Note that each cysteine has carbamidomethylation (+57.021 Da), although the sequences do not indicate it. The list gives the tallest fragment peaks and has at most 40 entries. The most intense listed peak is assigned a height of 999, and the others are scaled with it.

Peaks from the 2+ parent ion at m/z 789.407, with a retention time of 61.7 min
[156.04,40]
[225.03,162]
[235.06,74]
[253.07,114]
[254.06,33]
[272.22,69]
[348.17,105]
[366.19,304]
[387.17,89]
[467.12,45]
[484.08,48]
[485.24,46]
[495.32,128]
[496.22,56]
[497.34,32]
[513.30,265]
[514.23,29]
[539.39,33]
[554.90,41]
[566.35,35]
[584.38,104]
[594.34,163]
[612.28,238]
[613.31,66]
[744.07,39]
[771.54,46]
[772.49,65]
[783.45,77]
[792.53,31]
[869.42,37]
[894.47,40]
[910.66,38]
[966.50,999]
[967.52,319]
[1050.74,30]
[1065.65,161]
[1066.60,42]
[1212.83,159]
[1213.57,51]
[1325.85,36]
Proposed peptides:
#1 N(deam)HLFVPGPTNIPDR 0.98
Molecular formula: C71H108N20O21 | Matched intensity: 82% | Bonds covered: 6 of 13 | Organism: Methylorubrum extorquens | Measured neutral mass: 1576.799 Da
Annotation: {"a(2)": 225.03, "b(2)-H2O": 235.06, "b(2)": 253.07, "y(2)-H2O": 272.22, "b(3)-H2O": 348.17, "b(3)": 366.19, "y(3)": 387.17, "b(4)-H2O": 495.32, "b(4)": 513.30, "b(4) 13C": 514.23, "a(5)": 584.38, "b(5)-H2O": 594.34, "b(5)": 612.28, "b(5) 13C": 613.31, "y(8)": 869.42, "y(9)": 966.50, "y(9) 13C": 967.52, "y(10)": 1065.65, "y(10) 13C": 1066.60, "y(11)": 1212.83, "y(12)": 1325.85}

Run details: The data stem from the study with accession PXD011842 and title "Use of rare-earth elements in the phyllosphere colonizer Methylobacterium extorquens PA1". The sample was sourced from Methylorubrum extorquens PA1. The sample: strain: PA1; material: bacterial cells. Proteolysis was carried out with trypsin. The measurements used Orbitrap Fusion as the mass spectrometer and HCD for fragmentation. Fragment m/z values are accurate only to about 0.5.